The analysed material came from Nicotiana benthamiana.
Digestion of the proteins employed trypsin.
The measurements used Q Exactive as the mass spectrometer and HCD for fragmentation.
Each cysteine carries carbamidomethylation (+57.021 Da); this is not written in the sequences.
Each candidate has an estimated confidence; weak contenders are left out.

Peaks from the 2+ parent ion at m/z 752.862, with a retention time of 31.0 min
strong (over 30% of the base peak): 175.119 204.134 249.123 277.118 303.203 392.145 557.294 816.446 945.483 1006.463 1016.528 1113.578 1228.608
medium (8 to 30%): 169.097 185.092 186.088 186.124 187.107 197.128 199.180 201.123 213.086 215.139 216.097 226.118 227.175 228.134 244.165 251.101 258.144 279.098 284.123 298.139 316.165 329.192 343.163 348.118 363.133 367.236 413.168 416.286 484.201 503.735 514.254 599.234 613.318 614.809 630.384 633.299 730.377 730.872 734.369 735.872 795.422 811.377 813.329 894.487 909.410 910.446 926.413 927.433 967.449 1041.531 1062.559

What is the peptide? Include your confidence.
FEDPAEGEDVLVGK (almost certain, 99%)

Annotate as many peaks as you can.
204.134 -> y2; 303.203 -> y3; 416.286 -> y4; 630.384 -> y6; 816.446 -> y8; 945.483 -> y9; 1016.528 -> y10; 1113.578 -> y11; 557.294 -> y11++; 1228.608 -> y12; 614.809 -> y12++; 277.118 -> b2; 392.145 -> b3; 186.124 -> y2-H2O; 187.107 -> y2-NH3; 249.123 -> a2; 169.097 -> int. PA; 185.092 -> int. DP-CO; 213.086 -> int. DP; 284.123 -> int. DPA; 298.139 -> int. PAE; 413.168 -> int. EDPA; 484.201 -> int. PAEGE; 599.234 -> int. PAEGED

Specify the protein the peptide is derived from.
V-type proton ATPase catalytic subunit A (LOC104230295, A0A1U7X3B4, Nicotiana sylvestris), residues 590 to 603; number of other genes with the same peptide: 4.

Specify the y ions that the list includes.
y2, y3, y4, y6, y8, y9, y10, y11 and y12.